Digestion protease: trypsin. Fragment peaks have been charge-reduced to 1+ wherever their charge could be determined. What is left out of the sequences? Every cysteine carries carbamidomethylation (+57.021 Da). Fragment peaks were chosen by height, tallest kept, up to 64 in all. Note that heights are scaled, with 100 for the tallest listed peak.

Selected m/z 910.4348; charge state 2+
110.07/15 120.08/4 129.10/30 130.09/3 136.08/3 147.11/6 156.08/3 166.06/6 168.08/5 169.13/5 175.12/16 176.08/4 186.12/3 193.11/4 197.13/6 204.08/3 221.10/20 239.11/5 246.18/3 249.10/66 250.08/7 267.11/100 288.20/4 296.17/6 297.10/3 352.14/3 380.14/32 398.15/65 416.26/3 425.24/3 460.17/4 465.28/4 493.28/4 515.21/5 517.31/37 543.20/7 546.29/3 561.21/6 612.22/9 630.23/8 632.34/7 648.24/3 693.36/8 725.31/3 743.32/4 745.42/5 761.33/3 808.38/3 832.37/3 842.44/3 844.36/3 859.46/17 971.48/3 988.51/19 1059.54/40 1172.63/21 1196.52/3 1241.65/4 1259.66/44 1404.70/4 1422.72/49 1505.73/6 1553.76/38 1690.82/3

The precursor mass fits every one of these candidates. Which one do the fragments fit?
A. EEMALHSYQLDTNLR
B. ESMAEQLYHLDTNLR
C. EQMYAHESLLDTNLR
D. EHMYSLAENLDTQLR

D: EHMYSLAENLDTQLR.

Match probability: 0.99
Annotated peaks: 175.12 = y1; 288.20 = y2; 416.26 = y3; 517.31 = y4; 632.34 = y5; 745.42 = y6; 859.46 = y7; 988.51 = y8; 1059.54 = y9; 1172.63 = y10; 1259.66 = y11; 1422.72 = y12; 1553.76 = y13; 1690.82 = y14; 267.11 = b2; 398.15 = b3; 561.21 = b4; 648.24 = b5; 761.33 = b6; 832.37 = b7; 842.44 = y7-NH3; 971.48 = y8-NH3; 1241.65 = y11-H2O; 1404.70 = y12-H2O; 249.10 = b2-H2O; 380.14 = b3-H2O; 543.20 = b4-H2O; 630.23 = b5-H2O; 743.32 = b6-H2O; 239.11 = a2; 110.07 = immonium H; 136.08 = immonium Y